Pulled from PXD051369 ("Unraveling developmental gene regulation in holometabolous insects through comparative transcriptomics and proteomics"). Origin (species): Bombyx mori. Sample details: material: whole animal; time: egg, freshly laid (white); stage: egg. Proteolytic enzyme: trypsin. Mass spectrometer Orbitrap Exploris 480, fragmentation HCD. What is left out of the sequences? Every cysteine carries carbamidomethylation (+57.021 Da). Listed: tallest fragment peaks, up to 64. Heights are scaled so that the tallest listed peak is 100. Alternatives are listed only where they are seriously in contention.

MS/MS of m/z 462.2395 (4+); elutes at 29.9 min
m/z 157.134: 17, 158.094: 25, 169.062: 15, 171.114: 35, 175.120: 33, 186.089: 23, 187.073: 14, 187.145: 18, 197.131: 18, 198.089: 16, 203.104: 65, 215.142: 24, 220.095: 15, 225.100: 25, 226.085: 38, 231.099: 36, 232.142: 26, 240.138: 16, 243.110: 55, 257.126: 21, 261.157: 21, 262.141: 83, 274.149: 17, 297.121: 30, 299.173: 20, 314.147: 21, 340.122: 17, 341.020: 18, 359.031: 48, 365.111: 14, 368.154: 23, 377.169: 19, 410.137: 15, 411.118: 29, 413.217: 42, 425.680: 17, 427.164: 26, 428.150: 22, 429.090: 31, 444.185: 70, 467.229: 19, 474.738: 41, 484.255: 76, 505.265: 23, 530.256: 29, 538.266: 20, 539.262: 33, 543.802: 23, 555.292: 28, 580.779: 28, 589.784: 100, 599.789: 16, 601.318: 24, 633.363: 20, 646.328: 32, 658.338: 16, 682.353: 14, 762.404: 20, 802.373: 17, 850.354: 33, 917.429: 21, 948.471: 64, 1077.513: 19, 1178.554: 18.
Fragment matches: y2 +DK at 262.14, y3 +D at 377.17, y4 +K at 505.27, y5 +K at 633.36, y6 +E at 762.40, y8 +GE at 948.47, y8 2+ at 474.74, y9 +E at 1077.51, y9 2+ at 539.26, y10 +T at 1178.55, y10 2+ at 589.78, y11 2+ +I at 646.33, b2 +AV at 171.11, b3 +Q at 299.17, b4 +N at 413.22, b5 +A at 484.26, b6 +A at 555.29, y9-H2O 2+ at 530.26, y10-H2O 2+ at 580.78, b5-NH3 at 467.23, b6-NH3 at 538.27, internal-NA-CO at 158.09, internal-EG-H2O at 169.06, internal-NA at 186.09, internal-EG at 187.07, internal-IT-CO at 187.15, internal-IT-H2O at 197.13, internal-TE-CO at 203.10, internal-IT at 215.14, internal-TE at 231.10, internal-QN at 243.11, internal-NAA at 257.13, internal-QNA at 314.15
Sequence: AVQNAAITEGEEKKDDK (0.99)
PTMs: none
Calculated monoisotopic mass: 1844.9116 Da
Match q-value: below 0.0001
Neutral mass: 1844.929 Da